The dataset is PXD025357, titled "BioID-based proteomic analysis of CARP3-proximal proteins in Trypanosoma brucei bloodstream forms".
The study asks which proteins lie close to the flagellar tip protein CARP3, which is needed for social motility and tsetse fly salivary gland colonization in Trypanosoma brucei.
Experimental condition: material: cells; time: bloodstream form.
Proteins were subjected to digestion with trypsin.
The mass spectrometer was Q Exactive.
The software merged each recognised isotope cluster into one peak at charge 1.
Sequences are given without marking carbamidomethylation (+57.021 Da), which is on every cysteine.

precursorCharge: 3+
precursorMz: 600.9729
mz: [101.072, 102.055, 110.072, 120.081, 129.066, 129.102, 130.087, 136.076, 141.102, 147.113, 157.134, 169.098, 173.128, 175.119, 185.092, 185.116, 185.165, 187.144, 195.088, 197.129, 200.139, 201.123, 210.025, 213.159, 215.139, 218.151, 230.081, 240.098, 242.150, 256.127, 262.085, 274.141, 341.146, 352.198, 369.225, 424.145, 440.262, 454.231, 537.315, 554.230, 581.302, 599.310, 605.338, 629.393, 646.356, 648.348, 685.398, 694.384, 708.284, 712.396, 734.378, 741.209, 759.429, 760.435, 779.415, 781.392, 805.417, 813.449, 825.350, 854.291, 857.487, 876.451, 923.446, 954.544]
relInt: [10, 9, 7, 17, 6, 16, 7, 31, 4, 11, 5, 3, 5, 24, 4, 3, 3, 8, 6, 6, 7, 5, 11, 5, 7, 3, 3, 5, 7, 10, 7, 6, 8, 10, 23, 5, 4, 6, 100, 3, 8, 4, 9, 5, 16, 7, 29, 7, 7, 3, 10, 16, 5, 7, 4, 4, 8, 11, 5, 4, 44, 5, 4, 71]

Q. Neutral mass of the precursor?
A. From (m/z − 1.00728) × 3 we get 1799.897 Da.

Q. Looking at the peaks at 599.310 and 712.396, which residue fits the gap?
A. The gap equals 113.086 and corresponds to leucine or isoleucine (L/I), which has a residue mass of 113.084.

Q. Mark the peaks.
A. 175.119 (y1 +R), 369.225 (y3 +PP), 185.116 (y3++), 440.262 (y4 +A), 537.315 (y5 +P), 779.415 (y7 +NQ), 599.310 (b5), 712.396 (b6 +L), 352.198 (y3-NH3), 648.348 (y6-NH3), 240.098 (b2-NH3), 341.146 (b3-NH3), 454.231 (b4-NH3), 581.302 (b5-H2O), 694.384 (b6-H2O), 101.072 (a1), 136.076 (immonium Y)

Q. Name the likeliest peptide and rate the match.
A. QQTLQLYM(+15.99)NQPAPPR
How sure: 0.99

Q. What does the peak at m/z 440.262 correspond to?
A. The annotation at m/z 440.262 is y4, which stands for the last 4 residues (APPR), charge 1+.

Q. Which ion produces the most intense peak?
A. The annotation at m/z 537.315 is y5, which stands for the last 5 residues (PAPPR), charge 1+.

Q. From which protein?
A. Nodulin-like domain-containing protein (Tb03.26J7.160, Q580N1), residues 223 to 237 (not unique: other genes encoding it, 4).

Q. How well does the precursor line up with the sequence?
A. The calculated m/z equals 600.9736; accordingly, the error equals -1.1 ppm.